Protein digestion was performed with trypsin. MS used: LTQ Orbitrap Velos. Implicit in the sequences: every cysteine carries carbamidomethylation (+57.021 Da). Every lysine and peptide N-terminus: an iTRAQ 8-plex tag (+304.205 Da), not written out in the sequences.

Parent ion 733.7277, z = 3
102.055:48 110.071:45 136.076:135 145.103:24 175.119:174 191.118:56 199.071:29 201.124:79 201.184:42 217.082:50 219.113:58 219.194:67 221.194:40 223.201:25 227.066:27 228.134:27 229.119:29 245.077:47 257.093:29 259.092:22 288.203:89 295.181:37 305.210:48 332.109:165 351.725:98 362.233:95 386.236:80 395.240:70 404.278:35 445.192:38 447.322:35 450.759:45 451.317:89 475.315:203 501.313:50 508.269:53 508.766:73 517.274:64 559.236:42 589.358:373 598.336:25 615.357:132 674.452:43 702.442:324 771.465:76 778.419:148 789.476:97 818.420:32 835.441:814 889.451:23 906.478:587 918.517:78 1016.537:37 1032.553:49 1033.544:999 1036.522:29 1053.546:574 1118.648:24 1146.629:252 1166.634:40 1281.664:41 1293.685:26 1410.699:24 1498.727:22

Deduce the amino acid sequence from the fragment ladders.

Converting the precursor at m/z 733.7277 (3+) to neutral mass gives 2198.161 Da.

y series, read from the C-terminus, starting from water plus a proton (19.018):
y1 175.119: +156.101 = R
y2 288.203: +113.084 = L/I
y4 501.313: +213.110 = a gap that fits G + R, or N + V (order open)
y5 615.357: +114.044 = N
y6 778.419: +163.062 = Y
y7 835.441: +57.022 = G
y8 906.478: +71.037 = A
y9 1053.546: +147.068 = F
y10 1166.634: +113.088 = L/I
y11 1281.664: +115.030 = D
y12 1410.699: +129.035 = E
End of the y ladder to MH+: 788.47 = an unread stretch

The b ions, taken from the N-terminus, build up from a proton (1.007):
b1 362.233: +361.226 = G with the terminal +304.21
b2 475.315: +113.082 = L/I
b3 589.358: +114.043 = N
b4 702.442: +113.084 = L/I
b5 789.476: +87.034 = S
b6 918.517: +129.041 = E
b7 1033.544: +115.027 = D
b8 1146.629: +113.085 = L/I

That gives GLNLSEDLFAGYN(213.110 Da)LR; these steps do not settle the rest. Mass does not tell L from I, so L stands for either.

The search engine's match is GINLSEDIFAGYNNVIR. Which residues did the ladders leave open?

The gap of 213.110 is NV, calculated 213.111.
Whole peptide: calculated 2198.164 Da, measured 2198.161.

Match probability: 99%
Interpreted peaks: 175.12 is y1, 288.20 is y2, 501.31 is y4, 615.36 is y5, 778.42 is y6, 835.44 is y7, 906.48 is y8, 1053.55 is y9, 1166.63 is y10, 1281.66 is y11, 1410.70 is y12, 362.23 is b1, 475.32 is b2, 589.36 is b3, 702.44 is b4, 789.48 is b5, 918.52 is b6, 1033.54 is b7, 1146.63 is b8, 598.34 is y5-NH3, 818.42 is y7-NH3, 889.45 is y8-NH3, 1036.52 is y9-NH3, 771.47 is b5-H2O, 447.32 is a2, 674.45 is a4, 191.12 is int. FA-CO, 199.07 is int. SE-H2O, 201.12 is int. LS, 217.08 is int. SE, 219.11 is int. FA, 227.07 is int. ED-H2O, 228.13 is int. IN, 229.12 is int. DI, 245.08 is int. ED, 332.11 is int. SED, 445.19 is int. LSED, 102.06 is immonium E, 136.08 is immonium Y, 305.21 is intact tag